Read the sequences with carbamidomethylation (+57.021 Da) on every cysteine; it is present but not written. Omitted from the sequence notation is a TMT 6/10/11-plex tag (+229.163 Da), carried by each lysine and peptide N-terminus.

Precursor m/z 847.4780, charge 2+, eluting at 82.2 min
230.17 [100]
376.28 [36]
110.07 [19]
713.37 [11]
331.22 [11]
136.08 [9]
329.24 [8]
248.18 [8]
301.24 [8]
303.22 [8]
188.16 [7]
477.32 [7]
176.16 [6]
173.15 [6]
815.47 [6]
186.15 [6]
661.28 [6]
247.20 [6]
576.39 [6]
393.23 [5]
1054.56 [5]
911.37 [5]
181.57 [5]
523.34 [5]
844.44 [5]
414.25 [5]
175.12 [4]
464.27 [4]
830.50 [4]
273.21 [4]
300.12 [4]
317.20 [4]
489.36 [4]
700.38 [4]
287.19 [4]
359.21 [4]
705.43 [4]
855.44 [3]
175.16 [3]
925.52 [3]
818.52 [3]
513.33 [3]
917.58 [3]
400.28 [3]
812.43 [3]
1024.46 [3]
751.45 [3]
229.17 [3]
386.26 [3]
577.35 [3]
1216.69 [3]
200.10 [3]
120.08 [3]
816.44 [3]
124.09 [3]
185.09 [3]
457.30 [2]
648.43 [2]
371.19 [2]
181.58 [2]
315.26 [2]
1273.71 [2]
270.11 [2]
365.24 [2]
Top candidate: VAGQDGSVVQ(deam)FK
Estimated confidence: confident
Elemental formula: C70[13C]8H126N16[15N]2O23
Calculated mass: 1692.9452 Da
Residues the ladder does not order: Q4-D5, G6-S7, V9-Q10
Peaks accounted for: {"Imm-F": 120.08, "intact tag": 230.17, "a(1)": 301.24, "b(1)": 329.24, "y(1)": 376.28, "b(2)": 400.28, "b(3)": 457.30, "y(2)": 523.34, "b(5)": 700.38, "y(4)": 751.45, "a(7)": 816.44, "b(7)": 844.44}

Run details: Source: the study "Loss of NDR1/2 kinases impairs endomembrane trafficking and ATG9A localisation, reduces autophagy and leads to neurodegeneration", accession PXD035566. The sample was taken from Mus musculus. Recorded for this sample: strain: C57BL/6J background; material: hippocampus; time: postnatal day 20; extract: total proteome (phospho-enrichment flow-through), high-pH reversed-phase fraction; tmt mix: 5 control and 5 Ndr1/2 double knockout hippocampi; fraction: high-pH fraction 4. Peptides were produced with trypsin as the protease. Measured on Orbitrap Eclipse (HCD).